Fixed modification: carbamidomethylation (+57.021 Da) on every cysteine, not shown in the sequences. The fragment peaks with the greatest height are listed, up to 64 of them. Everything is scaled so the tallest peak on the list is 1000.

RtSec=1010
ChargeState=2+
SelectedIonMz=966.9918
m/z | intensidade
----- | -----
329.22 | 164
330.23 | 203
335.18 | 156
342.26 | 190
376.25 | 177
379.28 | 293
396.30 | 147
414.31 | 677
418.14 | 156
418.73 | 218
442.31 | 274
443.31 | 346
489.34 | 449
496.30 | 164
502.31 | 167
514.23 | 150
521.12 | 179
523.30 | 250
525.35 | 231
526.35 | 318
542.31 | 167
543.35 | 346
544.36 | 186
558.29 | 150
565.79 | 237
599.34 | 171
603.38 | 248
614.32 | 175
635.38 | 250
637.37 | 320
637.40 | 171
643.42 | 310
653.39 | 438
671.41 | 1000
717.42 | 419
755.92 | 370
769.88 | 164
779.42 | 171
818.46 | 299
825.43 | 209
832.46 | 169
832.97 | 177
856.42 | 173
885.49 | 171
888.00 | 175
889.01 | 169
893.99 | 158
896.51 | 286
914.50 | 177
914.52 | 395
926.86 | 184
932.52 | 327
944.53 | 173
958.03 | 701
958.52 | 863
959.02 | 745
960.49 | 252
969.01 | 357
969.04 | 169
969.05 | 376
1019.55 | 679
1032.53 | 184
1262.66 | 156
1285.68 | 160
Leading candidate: TGLGLTQGWSNTNNLQTK
Confidence: 0.99
Chemical formula: C82H133N25O29
Theoretical neutral mass: 1931.9701 Da
Intensity explained: 43%
Backbone bonds with an ion: 12 of 17
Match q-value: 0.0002
Protein: Non-selective voltage-gated ion channel 1 (POR1, P04840)
Residues: 67-84
Organism: Saccharomyces cerevisiae
Observed mass: 1931.969 Da
Cleavage: one end was not made by the enzyme
Order not shown by the fragments: T1-G2, L3-G4, G8-W9, Q16-K18
Fragment annotation:
y3+ +QTK	376.25
y4+ +L	489.34
y5+ +N	603.38
y6+ +N	717.42
y7+ +T	818.46
y8+ +N	932.52
y9+ +S	1019.55
y11+ +GW	1262.66
y16++	888.00
b4+	329.22
b5+ +L	442.31
b6+ +T	543.35
b7+ +Q	671.41
b9+ +GW	914.52
b6-H2O+	525.35
b7-H2O+	653.39
b9-H2O+	896.51
a5+	414.31
a7+	643.42
precursor-H2O++	958.03

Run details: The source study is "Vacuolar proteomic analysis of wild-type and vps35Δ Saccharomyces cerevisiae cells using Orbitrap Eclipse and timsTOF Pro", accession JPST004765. Biological source: Saccharomyces cerevisiae. Sample conditions: strain: BY4741; material: isolated vacuoles; genotype: wild type; time: stationary phase. Proteins were proteolysed with trypsin. Fragment tolerance: 0.5 m/z.